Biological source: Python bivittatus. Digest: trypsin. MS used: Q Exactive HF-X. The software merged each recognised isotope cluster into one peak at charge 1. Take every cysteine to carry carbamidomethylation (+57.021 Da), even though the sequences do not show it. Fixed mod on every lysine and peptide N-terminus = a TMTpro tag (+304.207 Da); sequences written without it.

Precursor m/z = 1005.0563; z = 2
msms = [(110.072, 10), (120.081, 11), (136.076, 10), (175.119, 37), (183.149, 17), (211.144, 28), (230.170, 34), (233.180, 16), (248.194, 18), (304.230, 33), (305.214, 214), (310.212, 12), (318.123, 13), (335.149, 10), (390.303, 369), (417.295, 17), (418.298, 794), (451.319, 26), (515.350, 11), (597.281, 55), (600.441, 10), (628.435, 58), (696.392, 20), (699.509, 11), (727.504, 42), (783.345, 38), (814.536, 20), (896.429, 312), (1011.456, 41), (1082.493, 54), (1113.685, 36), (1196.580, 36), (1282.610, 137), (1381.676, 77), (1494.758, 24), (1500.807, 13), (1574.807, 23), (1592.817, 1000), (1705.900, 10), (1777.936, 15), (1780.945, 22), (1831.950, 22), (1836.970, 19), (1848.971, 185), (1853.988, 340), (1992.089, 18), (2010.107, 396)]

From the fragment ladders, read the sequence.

The precursor ion at m/z 1005.0563 carries charge 2+, so its neutral mass is 2008.098 Da.

The y series is read from the C-terminus and starts from water plus a proton (19.018):
y1 175.119: +156.101 = R
y2 335.149: +160.030 = C(+57.02)
y4 597.281: +262.132 = possibly V + Y
y 783.345: +186.064 = possibly W, or A + D, or E + G
y 896.429: +113.084 = L/I
y 1011.456: +115.027 = D
y 1082.493: +71.037 = A
y 1282.610: +200.117 = possibly L/I + S, or T + V
y 1381.676: +99.066 = V
y 1494.758: +113.082 = L/I
Between the last y ion and the whole peptide (MH+): 514.35 = possibly L/I + P, after taking off the terminal +304.21

Reading the b ions from the N-terminus, with a proton (1.007) as the start:
b1 418.298: +417.291 = L/I with the terminal +304.21
b2 515.350: +97.052 = P
b3 628.435: +113.085 = L/I
b4 727.504: +99.069 = V
b5 814.536: +87.032 = S
b 1113.685: +299.149 = possibly L/I + W

Between the cleavages of b 814.536 and y 1082.493, by the precursor mass: 113.08 = L/I

Sequence with mass gaps: LPLVSLADL[gap 186.064][gap 262.132]CR. Mass does not tell L from I, so L stands for either.

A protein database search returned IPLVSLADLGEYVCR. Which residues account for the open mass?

186.064: GE, 186.064 by calculation
262.132: YV, 262.132 by calculation
The peptide's calculated mass is 2008.099 Da.

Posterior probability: 0.99
Marked peaks: {"136.076": "Y immonium", "175.119": "y(1)", "183.149": "int PL-28", "211.144": "int PL", "305.214": "whole tag", "310.212": "int PLV", "318.123": "y(2)-17", "335.149": "y(2)", "390.303": "a(1)", "418.298": "b(1)", "515.350": "b(2)", "597.281": "y(4)", "600.441": "a(3)", "628.435": "b(3)", "699.509": "a(4)", "727.504": "b(4)", "783.345": "y(6)", "814.536": "b(5)", "896.429": "y(7)", "1011.456": "y(8)", "1082.493": "y(9)", "1113.685": "b(8)", "1282.610": "y(11)", "1381.676": "y(12)", "1494.758": "y(13)"}